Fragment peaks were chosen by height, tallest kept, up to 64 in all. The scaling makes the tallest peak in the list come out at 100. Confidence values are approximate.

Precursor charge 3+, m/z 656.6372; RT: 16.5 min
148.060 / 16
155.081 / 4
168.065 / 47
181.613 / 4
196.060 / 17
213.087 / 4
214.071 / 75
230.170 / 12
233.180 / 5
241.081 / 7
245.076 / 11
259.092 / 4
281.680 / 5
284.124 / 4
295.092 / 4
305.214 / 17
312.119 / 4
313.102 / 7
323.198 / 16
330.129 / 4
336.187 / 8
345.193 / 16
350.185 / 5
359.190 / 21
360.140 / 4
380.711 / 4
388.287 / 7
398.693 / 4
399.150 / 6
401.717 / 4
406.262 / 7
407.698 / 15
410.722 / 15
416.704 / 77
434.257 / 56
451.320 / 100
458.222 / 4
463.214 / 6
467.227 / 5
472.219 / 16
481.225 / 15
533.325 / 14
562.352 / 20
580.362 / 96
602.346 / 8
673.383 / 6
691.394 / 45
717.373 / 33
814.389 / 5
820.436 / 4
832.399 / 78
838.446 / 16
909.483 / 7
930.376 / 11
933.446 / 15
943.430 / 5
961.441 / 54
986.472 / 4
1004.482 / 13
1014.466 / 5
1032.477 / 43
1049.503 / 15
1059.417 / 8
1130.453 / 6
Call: (tmtpro)-EVS(ph)DDEAEEK(tmtpro)E
Estimated confidence: very high, 99%
Mods: a TMTpro tag on the N-terminus, phosphorylation on S3 and a TMTpro tag on K10 | Formula: C66[13C]14H129N14[15N]4O36P | Cleavages seen: 7 of 10 | Taxon: Homo sapiens | Neutral mass: 1966.890 Da | Cleavage: one end was not made by the enzyme
What each peak is:
148.06,y1
580.36,y2
838.45,y4
909.48,y5
434.26,b1
533.33,b2
930.38,b5
1059.42,b6
1130.45,b7
562.35,y2-H2O
281.68,y2-H2O++
691.39,y3-H2O
820.44,y4-H2O
410.72,y4-H2O++
602.35,b3-H3PO4
717.37,b4-H3PO4
832.40,b5-H3PO4
961.44,b6-H3PO4
1032.48,b7-H3PO4
406.26,a1
241.08,int(EE-H2O)
245.08,int(DE)
259.09,int(EE)
312.12,int(EAE-H2O)
330.13,int(EAE)
305.21,intact tag

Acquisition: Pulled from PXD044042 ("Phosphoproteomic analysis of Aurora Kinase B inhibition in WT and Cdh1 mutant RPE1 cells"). Biological source: Homo sapiens. Experimental condition: strain: RPE1; material: cells; tmt mix: wild type and Cdh1 mutant, barasertib and untreated. The protease here was trypsin. Run on Orbitrap Eclipse, fragmented with HCD.